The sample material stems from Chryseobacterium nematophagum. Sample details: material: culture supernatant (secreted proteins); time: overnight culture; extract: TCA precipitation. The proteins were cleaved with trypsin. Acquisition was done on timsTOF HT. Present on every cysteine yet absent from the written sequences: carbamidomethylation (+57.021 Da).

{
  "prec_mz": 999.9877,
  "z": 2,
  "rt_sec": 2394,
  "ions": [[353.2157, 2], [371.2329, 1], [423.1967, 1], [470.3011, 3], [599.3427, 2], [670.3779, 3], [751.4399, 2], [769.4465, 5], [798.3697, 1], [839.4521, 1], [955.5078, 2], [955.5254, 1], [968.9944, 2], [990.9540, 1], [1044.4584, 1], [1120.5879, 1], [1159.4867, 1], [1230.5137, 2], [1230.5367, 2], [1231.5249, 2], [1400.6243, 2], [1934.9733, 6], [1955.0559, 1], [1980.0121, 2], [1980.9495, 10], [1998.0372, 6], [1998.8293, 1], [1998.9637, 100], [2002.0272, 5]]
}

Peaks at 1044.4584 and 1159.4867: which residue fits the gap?
Difference 115.0283, in line with aspartate (D) (residue mass 115.0269).

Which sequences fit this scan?
EKLVEAVADYDETLM(ox)EK
Match probability: 0.99

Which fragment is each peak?
1998.9637  prec
769.4465  b7
670.3779  b6
470.3011  b4
599.3427  b5
1400.6243  y12
1231.5249  y10 isotope
955.5078  b9
751.4399  b7-H2O
1230.5137  y10
353.2157  b3-H2O
1044.4584  y8
371.2329  b3
423.1967  y3
1159.4867  y9

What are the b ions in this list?
b3, b4, b5, b6, b7 and b9.

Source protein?
Elongation factor G (fusA, A0A3M7LG00), residues 224 to 240.

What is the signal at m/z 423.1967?
mz=423.1967; ion=y3; description=the last 3 residues (MEK), charge 1+

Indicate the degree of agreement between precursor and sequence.
Calculated m/z: 999.9824; error: +5.3 ppm.